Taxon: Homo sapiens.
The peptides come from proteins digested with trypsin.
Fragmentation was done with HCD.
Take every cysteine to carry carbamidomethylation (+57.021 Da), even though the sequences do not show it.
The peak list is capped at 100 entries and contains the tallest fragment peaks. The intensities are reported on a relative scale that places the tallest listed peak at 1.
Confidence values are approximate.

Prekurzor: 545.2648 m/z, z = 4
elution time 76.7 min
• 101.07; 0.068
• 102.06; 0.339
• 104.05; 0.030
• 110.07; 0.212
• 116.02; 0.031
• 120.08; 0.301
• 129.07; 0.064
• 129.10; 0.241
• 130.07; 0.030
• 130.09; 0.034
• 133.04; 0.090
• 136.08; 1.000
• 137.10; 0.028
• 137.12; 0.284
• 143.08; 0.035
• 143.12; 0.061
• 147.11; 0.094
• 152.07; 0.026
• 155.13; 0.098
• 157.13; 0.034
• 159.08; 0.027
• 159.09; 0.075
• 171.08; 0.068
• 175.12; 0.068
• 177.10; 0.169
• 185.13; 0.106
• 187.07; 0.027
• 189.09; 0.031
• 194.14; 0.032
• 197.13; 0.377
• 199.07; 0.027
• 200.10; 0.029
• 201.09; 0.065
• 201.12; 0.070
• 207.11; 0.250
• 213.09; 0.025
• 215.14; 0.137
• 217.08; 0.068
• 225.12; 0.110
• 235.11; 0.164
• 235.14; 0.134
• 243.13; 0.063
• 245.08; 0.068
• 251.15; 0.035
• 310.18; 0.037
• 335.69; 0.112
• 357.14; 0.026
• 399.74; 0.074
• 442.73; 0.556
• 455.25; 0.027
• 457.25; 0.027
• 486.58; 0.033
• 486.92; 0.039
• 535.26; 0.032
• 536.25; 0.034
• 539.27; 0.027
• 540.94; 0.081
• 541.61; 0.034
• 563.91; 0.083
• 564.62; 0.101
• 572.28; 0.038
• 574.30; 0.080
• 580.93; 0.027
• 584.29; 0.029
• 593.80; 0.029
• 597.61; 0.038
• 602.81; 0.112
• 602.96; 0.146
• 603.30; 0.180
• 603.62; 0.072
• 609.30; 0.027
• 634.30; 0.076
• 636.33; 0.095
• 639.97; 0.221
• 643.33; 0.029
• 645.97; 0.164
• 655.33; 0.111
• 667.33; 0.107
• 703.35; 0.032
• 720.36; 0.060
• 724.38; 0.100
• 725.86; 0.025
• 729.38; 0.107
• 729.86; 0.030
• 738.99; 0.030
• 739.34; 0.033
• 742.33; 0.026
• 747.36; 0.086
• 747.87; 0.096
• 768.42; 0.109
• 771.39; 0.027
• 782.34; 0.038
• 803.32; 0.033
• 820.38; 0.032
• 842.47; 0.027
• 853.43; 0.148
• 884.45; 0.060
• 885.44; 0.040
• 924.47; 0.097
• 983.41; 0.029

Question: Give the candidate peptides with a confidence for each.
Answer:
- ELEDAYWKDDDKHVMRK (near certain, 99%)

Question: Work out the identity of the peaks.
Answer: 136.08 -> Imm-Y, 102.06 -> a1, 129.10 -> y1-H2O, 110.07 -> Imm-H, 645.97 -> y15+++, 602.96 -> y14+++, 215.14 -> a2, 335.69 -> y5++, 225.12 -> b2-H2O, 564.62 -> y13+++, 636.33 -> y10++, 147.11 -> y1, 540.94 -> y12+++, 159.09 -> Imm-W, 399.74 -> y6++, 243.13 -> b2, 720.36 -> y11-H2O++, 486.92 -> y11+++ 13C, 572.28 -> y9++, 130.09 -> y1-NH3, 486.58 -> y11+++, 104.05 -> Imm-M, 457.25 -> y7++

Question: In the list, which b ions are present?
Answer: b2.

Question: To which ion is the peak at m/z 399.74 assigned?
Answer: The annotation at m/z 399.74 is y6++, which stands for the last 6 residues (KHVMRK), charge 2+.

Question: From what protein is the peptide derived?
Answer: Coiled-coil domain-containing protein 124 (CCDC124, Q96CT7), residues 33 to 49.